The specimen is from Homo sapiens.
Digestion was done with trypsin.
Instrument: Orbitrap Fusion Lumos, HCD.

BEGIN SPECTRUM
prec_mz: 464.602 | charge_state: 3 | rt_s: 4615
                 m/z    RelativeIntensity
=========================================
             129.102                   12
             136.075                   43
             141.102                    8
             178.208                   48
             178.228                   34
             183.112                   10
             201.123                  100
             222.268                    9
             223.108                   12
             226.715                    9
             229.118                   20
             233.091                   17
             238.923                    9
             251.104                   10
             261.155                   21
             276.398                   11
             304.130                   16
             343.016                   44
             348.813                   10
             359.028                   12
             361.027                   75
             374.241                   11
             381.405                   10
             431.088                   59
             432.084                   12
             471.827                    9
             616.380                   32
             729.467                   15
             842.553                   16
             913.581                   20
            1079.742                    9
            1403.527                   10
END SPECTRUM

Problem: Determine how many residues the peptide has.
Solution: It has 11 residues.

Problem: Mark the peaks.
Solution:
201.123 a2
136.075 imm(Y)
616.380 y4
261.155 y2
913.581 y7
229.118 b2
842.553 y6
729.467 y5
129.102 y1-H2O
374.241 y3

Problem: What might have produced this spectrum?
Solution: DLYSALIK(+114.04)LNK
Confidence: firm

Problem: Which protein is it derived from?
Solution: CAAX prenyl protease 1 homolog (ZMPSTE24, O75844), residues 430 to 440.

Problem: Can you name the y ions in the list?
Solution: y2, y3, y4, y5, y6 and y7.

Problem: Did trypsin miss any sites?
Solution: Count: 0.